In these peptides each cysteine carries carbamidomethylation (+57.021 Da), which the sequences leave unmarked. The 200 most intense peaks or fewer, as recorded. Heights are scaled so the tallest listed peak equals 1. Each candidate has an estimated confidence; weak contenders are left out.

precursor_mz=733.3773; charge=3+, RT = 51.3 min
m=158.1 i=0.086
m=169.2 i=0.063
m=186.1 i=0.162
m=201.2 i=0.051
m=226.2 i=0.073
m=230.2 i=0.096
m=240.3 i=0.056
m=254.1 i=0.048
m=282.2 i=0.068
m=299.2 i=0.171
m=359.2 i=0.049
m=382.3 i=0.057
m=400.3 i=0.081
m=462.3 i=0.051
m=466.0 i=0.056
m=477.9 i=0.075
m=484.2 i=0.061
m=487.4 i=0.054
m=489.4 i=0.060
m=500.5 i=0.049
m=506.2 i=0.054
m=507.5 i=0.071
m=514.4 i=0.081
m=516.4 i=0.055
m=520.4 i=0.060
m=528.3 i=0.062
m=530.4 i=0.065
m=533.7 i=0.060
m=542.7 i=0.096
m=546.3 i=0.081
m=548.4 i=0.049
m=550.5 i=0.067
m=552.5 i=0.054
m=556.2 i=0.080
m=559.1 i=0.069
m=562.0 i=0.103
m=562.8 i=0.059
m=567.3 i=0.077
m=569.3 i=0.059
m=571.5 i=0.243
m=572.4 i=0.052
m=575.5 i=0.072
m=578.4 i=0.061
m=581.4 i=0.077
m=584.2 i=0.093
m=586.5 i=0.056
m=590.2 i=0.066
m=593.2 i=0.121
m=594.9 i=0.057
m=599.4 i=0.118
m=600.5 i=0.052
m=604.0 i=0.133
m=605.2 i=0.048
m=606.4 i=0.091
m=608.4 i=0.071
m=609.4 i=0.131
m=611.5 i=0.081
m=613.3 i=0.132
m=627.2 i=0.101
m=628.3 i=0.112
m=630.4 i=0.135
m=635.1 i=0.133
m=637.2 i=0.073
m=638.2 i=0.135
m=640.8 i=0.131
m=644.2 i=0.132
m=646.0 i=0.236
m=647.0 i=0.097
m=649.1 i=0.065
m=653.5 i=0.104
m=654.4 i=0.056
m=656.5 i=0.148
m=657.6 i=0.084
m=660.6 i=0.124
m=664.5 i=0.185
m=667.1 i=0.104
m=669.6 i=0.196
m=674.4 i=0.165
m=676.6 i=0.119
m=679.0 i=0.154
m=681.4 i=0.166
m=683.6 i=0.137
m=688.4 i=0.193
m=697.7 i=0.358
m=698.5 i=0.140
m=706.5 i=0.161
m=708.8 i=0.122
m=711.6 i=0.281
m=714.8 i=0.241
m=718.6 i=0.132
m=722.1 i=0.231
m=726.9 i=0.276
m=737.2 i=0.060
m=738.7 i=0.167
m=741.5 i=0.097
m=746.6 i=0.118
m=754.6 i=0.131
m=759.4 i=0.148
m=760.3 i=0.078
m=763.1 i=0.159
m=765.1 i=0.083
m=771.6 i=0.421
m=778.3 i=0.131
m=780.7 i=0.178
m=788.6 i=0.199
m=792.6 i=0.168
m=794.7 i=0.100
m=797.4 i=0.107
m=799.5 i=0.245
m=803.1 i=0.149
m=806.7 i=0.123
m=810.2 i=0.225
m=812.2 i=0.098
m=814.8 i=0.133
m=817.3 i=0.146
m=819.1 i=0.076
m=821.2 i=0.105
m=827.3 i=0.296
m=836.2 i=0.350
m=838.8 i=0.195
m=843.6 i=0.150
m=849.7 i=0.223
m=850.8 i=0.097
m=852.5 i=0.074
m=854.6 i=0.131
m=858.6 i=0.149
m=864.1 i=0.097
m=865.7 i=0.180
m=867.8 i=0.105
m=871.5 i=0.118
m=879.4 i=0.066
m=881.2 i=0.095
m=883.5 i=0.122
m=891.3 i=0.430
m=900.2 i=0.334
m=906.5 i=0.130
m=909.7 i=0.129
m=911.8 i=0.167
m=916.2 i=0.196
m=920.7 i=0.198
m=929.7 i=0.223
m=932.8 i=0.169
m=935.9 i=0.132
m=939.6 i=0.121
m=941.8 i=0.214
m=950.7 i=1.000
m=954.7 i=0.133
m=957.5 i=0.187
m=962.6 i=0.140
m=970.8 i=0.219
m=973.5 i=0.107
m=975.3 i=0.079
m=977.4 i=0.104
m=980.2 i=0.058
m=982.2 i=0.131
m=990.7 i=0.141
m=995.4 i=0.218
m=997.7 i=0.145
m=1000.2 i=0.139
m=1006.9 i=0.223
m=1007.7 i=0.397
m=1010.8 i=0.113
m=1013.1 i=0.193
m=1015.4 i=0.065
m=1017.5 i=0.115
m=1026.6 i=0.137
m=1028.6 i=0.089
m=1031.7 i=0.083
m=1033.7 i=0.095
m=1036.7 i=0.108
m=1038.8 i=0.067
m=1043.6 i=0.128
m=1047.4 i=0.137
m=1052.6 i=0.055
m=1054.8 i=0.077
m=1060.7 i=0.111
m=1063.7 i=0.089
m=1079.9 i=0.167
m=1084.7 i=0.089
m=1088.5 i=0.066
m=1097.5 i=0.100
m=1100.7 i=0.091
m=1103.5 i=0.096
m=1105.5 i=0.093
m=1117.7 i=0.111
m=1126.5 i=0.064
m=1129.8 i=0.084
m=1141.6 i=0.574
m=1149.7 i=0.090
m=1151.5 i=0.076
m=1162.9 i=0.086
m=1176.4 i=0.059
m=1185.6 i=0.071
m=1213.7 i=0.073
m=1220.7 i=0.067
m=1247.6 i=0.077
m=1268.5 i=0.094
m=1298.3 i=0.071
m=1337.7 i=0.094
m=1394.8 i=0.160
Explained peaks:
929.7,y7
1141.6,y9 +PD
571.5,y9²⁺
1337.7,y11 +PV
669.6,y11²⁺
1394.8,y12 +G
697.7,y12²⁺
771.6,y13²⁺ +F
836.2,y14²⁺ +E
900.2,y15²⁺ +Q
950.7,y16²⁺ +T
186.1,b2 +NA
299.2,b3 +L
400.3,b4 +T
528.3,b5 +Q
799.5,b15²⁺
881.2,b16²⁺ +Y
962.6,b17²⁺ +Y
169.2,b2-NH3
282.2,b3-NH3
382.3,b4-H2O
158.1,a2
Possible peptides:
1. NALTQEFGPVPDTARYYKK [0.99]
PTMs: none
Bond coverage: 12 of 18
Source protein: Aconitate hydratase, mitochondrial (ACO2, A0A6J0T4R1)
Protein positions: 636-654
Protein's organism: Pogona vitticeps
Measured neutral mass: 2197.110 Da
Stretches of unproven order: N1-A2, P9-V10, P11-D12, T13-R15

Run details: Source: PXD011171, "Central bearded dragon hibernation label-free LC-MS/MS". The analysed material came from Pogona vitticeps. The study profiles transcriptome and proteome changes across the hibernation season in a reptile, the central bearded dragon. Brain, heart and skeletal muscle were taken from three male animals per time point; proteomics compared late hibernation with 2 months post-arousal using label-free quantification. Cleavage enzyme: trypsin. Instrument used: Orbitrap Fusion Lumos. Expect fragment mass errors of up to 0.5 m/z.